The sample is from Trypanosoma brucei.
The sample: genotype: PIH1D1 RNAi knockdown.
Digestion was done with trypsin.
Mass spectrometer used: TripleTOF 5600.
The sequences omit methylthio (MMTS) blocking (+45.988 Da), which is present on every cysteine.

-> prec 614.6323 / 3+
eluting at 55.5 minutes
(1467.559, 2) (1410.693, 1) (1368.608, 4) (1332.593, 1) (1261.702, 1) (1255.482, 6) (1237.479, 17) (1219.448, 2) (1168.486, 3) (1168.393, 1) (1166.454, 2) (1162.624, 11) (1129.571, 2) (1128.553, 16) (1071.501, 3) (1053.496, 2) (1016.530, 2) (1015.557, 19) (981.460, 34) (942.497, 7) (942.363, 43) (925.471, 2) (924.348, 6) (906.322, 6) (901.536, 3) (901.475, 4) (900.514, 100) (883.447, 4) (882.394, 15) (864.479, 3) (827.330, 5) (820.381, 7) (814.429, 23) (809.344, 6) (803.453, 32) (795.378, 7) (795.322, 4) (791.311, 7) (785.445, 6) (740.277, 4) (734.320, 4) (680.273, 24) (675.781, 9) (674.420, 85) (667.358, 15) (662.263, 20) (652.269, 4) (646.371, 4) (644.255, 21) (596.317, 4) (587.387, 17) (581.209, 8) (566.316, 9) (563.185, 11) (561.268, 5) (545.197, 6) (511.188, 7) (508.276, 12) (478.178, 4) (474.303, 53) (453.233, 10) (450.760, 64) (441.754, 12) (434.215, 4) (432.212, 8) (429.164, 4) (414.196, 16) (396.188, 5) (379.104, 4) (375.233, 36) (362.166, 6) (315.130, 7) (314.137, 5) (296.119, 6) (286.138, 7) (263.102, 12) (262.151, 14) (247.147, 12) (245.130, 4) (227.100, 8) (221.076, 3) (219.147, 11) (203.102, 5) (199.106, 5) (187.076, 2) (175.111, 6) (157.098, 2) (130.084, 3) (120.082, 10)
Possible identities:
#1 TTTGACVFDPESLVLSR (very high, 99%)
Modifications: only the fixed ones
Elemental formula: C78H128N20O27S2
Calculated mass: 1840.8699 Da
Precursor mass error: +2.8 ppm
Share of listed intensity explained: 73%
Bonds covered: 12 of 16
Protein: Dynein intermediate chain, putative (Tb11.02.2640, Q385R8)
Location: 432-448
Species: Trypanosoma brucei
Matched peaks:
900.51: y8
674.42: y6
450.76: y8++
474.30: y4
942.36: b9
375.23: y3
803.45: y7
680.27: b7
662.26: b7-H2O
1015.56: y9
587.39: y5
1237.48: b12-H2O
414.20: b5-H2O
262.15: y2
441.75: y8-H2O++
508.28: y9++
247.15: internal VF
263.10: internal FD
1162.62: y10
219.15: internal VF-CO
563.19: b6-H2O
120.08: imm(F)
581.21: b6
227.10: internal PE
432.21: b5
286.14: b3-H2O
820.38: y15++
785.45: y7-H2O
175.11: a2
362.17: internal VFD
1255.48: b12
296.12: internal PES-H2O
809.34: b8-H2O
924.35: b9-H2O
827.33: b8
199.11: internal PE-CO
203.10: b2
314.14: internal PES
379.10: internal TGAC
652.27: a7
429.16: internal DPES
1368.61: b13
245.13: y2-NH3
1168.49: b11
1261.70: y11
1410.69: y12